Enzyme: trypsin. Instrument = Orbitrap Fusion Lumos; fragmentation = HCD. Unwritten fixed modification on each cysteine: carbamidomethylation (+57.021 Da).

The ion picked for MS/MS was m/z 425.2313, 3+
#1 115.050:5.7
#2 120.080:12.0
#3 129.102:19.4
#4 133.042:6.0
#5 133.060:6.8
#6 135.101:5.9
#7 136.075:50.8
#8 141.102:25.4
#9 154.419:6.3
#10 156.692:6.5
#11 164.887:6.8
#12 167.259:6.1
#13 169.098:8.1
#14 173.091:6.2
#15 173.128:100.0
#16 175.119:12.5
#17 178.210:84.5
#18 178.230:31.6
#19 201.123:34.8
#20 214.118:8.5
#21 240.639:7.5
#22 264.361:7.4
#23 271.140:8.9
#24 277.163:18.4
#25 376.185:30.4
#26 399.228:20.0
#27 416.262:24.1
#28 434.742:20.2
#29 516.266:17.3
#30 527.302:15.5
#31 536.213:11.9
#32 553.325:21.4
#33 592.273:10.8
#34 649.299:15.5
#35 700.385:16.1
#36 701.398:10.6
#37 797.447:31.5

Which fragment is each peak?
y1 +R 175.119 | y3 +QL 416.262 | y4 +H 553.325 | y4²⁺ 277.163 | y5 +F 700.385 | y6 +P 797.447 | y6²⁺ 399.228 | y7²⁺ +A 434.742 | imm(F) 120.080 | imm(Y) 136.075

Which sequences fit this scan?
{"YK[GG]APFHQLR": 0.99}